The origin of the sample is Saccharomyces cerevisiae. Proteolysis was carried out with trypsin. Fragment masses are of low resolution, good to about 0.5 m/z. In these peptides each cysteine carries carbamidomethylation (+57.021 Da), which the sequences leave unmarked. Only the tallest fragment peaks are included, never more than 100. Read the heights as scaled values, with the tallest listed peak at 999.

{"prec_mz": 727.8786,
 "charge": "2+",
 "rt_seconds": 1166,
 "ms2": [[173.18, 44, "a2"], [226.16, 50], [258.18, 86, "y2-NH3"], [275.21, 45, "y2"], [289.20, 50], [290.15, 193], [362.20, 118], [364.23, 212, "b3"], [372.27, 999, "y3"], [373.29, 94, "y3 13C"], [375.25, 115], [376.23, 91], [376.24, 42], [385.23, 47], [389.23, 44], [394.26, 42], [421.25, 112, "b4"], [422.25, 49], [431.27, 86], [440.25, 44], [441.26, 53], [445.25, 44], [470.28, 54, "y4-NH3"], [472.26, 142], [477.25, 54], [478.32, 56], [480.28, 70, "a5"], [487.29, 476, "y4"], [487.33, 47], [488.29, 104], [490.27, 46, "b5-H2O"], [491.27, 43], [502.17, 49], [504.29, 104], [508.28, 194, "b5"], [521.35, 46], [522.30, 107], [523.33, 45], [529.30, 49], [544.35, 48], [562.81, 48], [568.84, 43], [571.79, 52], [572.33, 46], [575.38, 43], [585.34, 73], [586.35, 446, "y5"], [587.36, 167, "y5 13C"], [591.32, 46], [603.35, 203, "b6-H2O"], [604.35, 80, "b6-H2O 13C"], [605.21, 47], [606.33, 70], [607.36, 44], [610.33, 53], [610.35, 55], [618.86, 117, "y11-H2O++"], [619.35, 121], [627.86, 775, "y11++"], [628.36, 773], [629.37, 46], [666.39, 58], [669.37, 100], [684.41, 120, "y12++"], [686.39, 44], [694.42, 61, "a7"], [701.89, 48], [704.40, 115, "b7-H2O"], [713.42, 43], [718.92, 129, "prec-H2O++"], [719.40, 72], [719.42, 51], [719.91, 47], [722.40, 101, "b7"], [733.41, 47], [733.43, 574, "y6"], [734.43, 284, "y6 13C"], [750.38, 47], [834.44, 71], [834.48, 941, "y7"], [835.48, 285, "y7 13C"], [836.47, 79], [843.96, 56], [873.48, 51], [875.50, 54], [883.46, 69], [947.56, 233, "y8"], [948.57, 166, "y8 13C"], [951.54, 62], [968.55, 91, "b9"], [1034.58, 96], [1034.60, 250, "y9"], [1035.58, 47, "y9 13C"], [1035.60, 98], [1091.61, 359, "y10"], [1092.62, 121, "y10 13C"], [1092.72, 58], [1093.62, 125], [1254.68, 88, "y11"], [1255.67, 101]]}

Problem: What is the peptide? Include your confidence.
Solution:
1) SLYGSLTFVDPQK: 99%

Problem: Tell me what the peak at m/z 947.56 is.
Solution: The ion y8 gives the peak at m/z 947.56; it corresponds to the last 8 residues (LTFVDPQK), charge 1+.